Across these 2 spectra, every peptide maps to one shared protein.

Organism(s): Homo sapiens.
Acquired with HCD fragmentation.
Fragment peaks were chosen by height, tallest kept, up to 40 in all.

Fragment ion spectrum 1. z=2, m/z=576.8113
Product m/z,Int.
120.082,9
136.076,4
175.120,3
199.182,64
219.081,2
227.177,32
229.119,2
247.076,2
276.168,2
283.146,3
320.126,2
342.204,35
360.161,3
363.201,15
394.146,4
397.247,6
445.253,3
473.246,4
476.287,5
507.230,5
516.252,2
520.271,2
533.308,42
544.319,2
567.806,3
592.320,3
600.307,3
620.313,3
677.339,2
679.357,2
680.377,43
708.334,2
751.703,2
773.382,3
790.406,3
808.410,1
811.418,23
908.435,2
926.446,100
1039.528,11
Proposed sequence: LLDMFGISTR
P(correct): 0.99
Close rivals: none close
Ion assignments:
| m/z | ion |
|---|---|
| 926.446 | y8 |
| 199.182 | a2 |
| 680.377 | y6 |
| 533.308 | y5 |
| 342.204 | b3 |
| 227.177 | b2 |
| 811.418 | y7 |
| 363.201 | y3 |
| 1039.528 | y9 |
| 120.082 | F immonium |
| 476.287 | y4 |
| 507.230 | LDMF internal |
| 473.246 | b4 |
| 394.146 | DMF internal |
| 620.313 | b5 |
| 360.161 | LDM internal |
| 592.320 | a5 |
| 567.806 | p-H2O²⁺ |
| 445.253 | a4 |
| 175.120 | y1 |
| 276.168 | y2 |
| 219.081 | DM-CO internal |
| 520.271 | y9²⁺ |
| 677.339 | b6 |
| 247.076 | DM internal |
| 229.119 | LD internal |
| 908.435 | y8-H2O |

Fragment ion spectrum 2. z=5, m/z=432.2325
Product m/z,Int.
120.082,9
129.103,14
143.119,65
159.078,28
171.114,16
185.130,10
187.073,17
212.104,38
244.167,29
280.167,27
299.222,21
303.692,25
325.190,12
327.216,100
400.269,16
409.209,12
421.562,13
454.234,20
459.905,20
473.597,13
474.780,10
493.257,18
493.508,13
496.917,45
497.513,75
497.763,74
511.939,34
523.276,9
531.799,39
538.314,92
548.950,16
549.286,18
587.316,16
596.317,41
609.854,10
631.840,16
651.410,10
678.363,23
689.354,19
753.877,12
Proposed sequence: RGIPNIEDAENWHGKPVPK
P(correct): 0.99
Close rivals: none close
Ion assignments:
| m/z | ion |
|---|---|
| 327.216 | b3 |
| 538.314 | b5 |
| 596.317 | y10²⁺ |
| 531.799 | y9²⁺ |
| 244.167 | y2 |
| 299.222 | a3 |
| 454.234 | PNIE internal |
| 459.905 | y12³⁺ |
| 689.354 | y12²⁺ |
| 631.840 | y11²⁺ |
| 587.316 | y10-H2O²⁺ |
| 129.103 | y1-H2O |
| 421.562 | y11³⁺ |
| 753.877 | y13²⁺ |
| 325.190 | IPN internal |
| 474.780 | y8²⁺ |

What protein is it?
Transketolase-like protein 2 (TKTL2, Q9H0I9).

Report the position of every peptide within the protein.
RGIPNIEDAENWHGKPVPK (250-268), LLDMFGISTR (605-614).

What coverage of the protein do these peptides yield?
The sequence coverage is 29 of 626 residues, equal to 5%.